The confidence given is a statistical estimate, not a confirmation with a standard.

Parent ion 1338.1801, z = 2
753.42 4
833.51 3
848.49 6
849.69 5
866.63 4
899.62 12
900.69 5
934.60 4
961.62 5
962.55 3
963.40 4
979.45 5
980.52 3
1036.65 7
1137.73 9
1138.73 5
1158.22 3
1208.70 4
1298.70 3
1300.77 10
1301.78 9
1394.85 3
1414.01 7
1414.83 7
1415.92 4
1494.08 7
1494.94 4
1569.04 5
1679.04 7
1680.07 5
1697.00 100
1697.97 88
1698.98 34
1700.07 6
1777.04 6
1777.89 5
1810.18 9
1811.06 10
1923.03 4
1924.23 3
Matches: {"TQMNYDLIPSVIYTHPEIAWVGK": "probable, 90%"}
Formula: C124H187N29O35S; Theoretical neutral mass: 2674.3465 Da; Precursor error: -0.3 ppm; Intensity explained: 74%; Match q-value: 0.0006; Measured neutral mass: 2674.346 Da
Interpreted peaks:
753.42 4 b6
833.51 3 ?
848.49 6 b7-H2O
849.69 5 ?
866.63 4 b7
899.62 12 y8
900.69 5 y8 13C
934.60 4 ?
961.62 5 b8-H2O
962.55 3 ?
963.40 4 ?
979.45 5 b8
980.52 3 b8 13C
1036.65 7 y9
1137.73 9 y10
1138.73 5 y10 13C
1158.22 3 y20^2+
1208.70 4 ?
1298.70 3 ?
1300.77 10 y11
1301.78 9 y11 13C
1394.85 3 ?
1414.01 7 ?
1414.83 7 ?
1415.92 4 ?
1494.08 7 ?
1494.94 4 ?
1569.04 5 ?
1679.04 7 y15-H2O
1680.07 5 ?
1697.00 100 y15
1697.97 88 y15 13C
1698.98 34 ?
1700.07 6 ?
1777.04 6 b15
1777.89 5 b15 13C
1810.18 9 y16
1811.06 10 y16 13C
1923.03 4 y17
1924.23 3 y17 13C

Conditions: Protease used: trypsin. Data acquired on LTQ Orbitrap Velos. The fragment scans are low resolution (about ±0.5 m/z).